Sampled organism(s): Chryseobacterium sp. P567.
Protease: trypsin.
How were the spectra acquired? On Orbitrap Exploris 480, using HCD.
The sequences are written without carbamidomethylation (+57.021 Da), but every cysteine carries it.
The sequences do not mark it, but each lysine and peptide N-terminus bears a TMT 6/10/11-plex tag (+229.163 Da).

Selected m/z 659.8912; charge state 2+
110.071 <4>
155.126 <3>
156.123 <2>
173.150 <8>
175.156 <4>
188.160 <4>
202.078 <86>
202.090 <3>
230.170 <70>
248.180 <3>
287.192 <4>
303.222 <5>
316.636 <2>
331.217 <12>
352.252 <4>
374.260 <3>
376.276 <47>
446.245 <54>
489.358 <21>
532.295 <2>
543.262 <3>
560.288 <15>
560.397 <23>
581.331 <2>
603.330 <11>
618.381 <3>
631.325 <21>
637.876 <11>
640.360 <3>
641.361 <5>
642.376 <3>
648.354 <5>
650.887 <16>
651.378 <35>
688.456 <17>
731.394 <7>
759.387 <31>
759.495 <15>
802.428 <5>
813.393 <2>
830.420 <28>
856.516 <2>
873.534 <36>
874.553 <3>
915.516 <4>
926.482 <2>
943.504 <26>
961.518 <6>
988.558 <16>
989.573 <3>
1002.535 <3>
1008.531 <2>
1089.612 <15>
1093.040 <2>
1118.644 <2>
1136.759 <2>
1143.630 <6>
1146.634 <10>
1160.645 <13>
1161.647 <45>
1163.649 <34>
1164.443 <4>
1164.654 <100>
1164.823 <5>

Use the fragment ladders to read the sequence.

Precursor m/z 659.8912 at 2+ works out to 1317.768 Da neutral mass.

With water plus a proton (19.018) as the starting point, the y ladder from the C-terminus reads:
y1 376.276: +357.258 = K(+229.16)
y2 489.358: +113.082 = L/I
y3 560.397: +71.039 = A
y4 688.456: +128.059 = Q
y5 759.495: +71.039 = A
y6 873.534: +114.039 = N
y7 988.558: +115.024 = D
Subtract the last y ion from the whole peptide (MH+): 330.22 = T with the terminal +229.16

From the N-terminus, the b series, with one proton (1.007) as its origin:
b1 331.217: +330.210 = T with the terminal +229.16
b2 446.245: +115.028 = D
b3 560.288: +114.043 = N
b4 631.325: +71.037 = A
b5 759.387: +128.062 = Q
b6 830.420: +71.033 = A
b7 943.504: +113.084 = L/I
The gap from the last b ion to the whole peptide (MH+, less water) is 357.26, which corresponds to K(+229.16)

With a calculated mass of 1317.766 Da, TDNAQALK is the matched peptide. Note that the steps do not separate L from I.

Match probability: 0.99
Matched peaks:
| m/z | ion |
|---|---|
| 230.17 | whole tag |
| 303.22 | a1 |
| 331.22 | b1 |
| 376.28 | y1 |
| 446.25 | b2 |
| 489.36 | y2 |
| 532.30 | a3 |
| 543.26 | b3-NH3 |
| 560.29 | b3 |
| 560.40 | y3 |
| 603.33 | a4 |
| 631.33 | b4 |
| 650.89 | precursor-H2O^2 |
| 651.38 | precursor-NH3^2 |
| 688.46 | y4 |
| 759.39 | b5 |
| 759.50 | y5 |
| 802.43 | a6 |
| 813.39 | b6-NH3 |
| 830.42 | b6 |
| 856.52 | y6-NH3 |
| 873.53 | y6 |
| 915.52 | a7 |
| 926.48 | b7-NH3 |
| 943.50 | b7 |
| 988.56 | y7 |